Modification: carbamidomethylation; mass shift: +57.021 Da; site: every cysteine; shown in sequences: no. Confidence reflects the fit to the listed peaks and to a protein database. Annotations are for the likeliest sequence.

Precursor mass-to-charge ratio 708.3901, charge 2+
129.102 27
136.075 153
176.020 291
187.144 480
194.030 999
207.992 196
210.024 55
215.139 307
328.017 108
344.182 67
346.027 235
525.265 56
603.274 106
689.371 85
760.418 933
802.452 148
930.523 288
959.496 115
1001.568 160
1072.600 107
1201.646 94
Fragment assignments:
- 760.418: y8
- 930.523: y10
- 1001.568: y11
- 1072.600: y12
- 1201.646: y13
- 215.139: b2
- 344.182: b3
- 129.102: y1-H2O
- 525.265: b6-H2O
- 187.144: a2
Possible identities:
- TLEAAGIPTAGLSSK, probability 0.90
Calculated mass: 1414.7668 Da
Matched intensity: 50%
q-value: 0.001
Observed mass: 1414.766 Da
Order not shown by the fragments: T1-L2, G6-I7, P8-K15

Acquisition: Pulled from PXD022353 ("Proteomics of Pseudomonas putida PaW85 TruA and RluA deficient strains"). The sample was obtained from Pseudomonas putida KT2440. Recorded for this sample: strain: PaW85 (KT2440 isogenic); material: whole cells; genotype: truA deletion; medium: M9 glucose + casamino acids; time: mid-log phase. Digestion protease: trypsin. Acquisition was done on LTQ Orbitrap XL.